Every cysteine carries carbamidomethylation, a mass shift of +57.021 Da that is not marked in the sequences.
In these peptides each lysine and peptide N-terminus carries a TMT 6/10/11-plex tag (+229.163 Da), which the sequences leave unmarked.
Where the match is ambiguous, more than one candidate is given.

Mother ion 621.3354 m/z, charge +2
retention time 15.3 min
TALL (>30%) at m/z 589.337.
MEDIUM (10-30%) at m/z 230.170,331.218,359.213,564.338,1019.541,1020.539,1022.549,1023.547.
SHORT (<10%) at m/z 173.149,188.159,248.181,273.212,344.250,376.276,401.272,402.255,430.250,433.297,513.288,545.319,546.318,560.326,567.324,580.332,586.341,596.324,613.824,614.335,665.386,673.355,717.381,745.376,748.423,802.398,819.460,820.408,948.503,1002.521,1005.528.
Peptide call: EAM[Oxidation]TMGK
Match confidence: 98%
Other candidates: none
PTMs: oxidation on M3; Precursor error: +0.1 ppm; Share of listed intensity explained: 69%; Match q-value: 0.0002
Fragment assignments: 230.170 (intact tag), 331.218 (a1), 359.213 (b1), 376.276 (y1), 402.255 (a2), 430.250 (b2), 433.297 (y2), 513.288 (b3-CH4SO), 564.338 (y3), 589.337 (precursor-CH4SO++), 614.335 (b4-CH4SO), 665.386 (y4), 745.376 (b5-CH4SO), 748.423 (y5-CH4SO), 802.398 (b6-CH4SO), 819.460 (y6-CH4SO)

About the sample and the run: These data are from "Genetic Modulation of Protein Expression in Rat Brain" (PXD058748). Source species: Rattus norvegicus. Conditions of this sample: material: whole brain. Digested with trypsin. Tandem mass spectra were obtained on Orbitrap Fusion by means of HCD fragmentation.